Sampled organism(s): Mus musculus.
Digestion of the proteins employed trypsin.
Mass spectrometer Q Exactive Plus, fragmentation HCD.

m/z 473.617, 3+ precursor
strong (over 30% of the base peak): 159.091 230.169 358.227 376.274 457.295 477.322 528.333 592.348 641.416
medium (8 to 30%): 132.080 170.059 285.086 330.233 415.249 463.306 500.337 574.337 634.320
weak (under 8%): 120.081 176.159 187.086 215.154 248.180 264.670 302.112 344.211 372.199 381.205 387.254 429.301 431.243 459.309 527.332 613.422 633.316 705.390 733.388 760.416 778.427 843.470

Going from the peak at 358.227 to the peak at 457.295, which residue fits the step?
The gap equals 99.068 and corresponds to valine (V), which has a residue mass of 99.068.

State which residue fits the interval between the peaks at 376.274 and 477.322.
Delta = 101.048; match: threonine (T) (residue mass 101.048).

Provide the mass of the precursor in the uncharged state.
1417.829 Da, which is the difference m/z − 1.00728 multiplied by 3.

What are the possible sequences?
1) [TMT6plex]-QVALWDTK[TMT6plex] (0.99)

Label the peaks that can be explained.
159.091 = imm(W), 528.333 = b(3), 457.295 = b(2), 230.169 = intact tag, 477.322 = y(2), 376.274 = y(1), 358.227 = b(1), 592.348 = y(3), 641.416 = b(4), 574.337 = y(3)-H2O, 330.233 = a(1), 500.337 = a(3), 429.301 = a(2), 613.422 = a(4), 778.427 = y(4), 302.112 = WD internal, 459.309 = y(2)-H2O, 381.205 = y(4)-NH3^2+, 760.416 = y(4)-H2O

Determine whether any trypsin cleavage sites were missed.
Count: 0.

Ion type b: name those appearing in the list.
b1, b2, b3 and b4.

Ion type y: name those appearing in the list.
y1, y2, y3 and y4.

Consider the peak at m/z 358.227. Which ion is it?
The peak at m/z 358.227 is b(1): the first residue (Q), charge 1+.